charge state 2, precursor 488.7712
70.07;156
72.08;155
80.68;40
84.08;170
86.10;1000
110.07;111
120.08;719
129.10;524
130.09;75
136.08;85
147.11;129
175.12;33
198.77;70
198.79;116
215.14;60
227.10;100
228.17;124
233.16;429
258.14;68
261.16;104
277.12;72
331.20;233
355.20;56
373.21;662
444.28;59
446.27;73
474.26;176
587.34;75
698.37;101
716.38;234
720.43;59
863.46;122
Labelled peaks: 147.11 is y1 | 373.21 is y3 | 474.26 is y4 | 587.34 is y5 | 716.38 is y6 | 863.46 is y7 | 261.16 is b2 | 129.10 is y1-18 | 130.09 is y1-17 | 258.14 is y2-18 | 355.20 is y3-18 | 698.37 is y6-18 | 233.16 is a2 | 215.14 is internal IT | 227.10 is internal PE | 277.12 is internal FE | 70.07 is P immonium | 84.08 is K-17 immonium | 86.10 is L/I immonium | 120.08 is F immonium
Shortlist:
#1 LFEITPEK (confident, 99%)
Modified residues: none
Chemical formula: C46H73N9O14
Matched intensity: 81%
Bond coverage: 6 of 7
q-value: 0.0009
Order not shown by the fragments: P6-E7

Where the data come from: The peptides result from digestion with trypsin.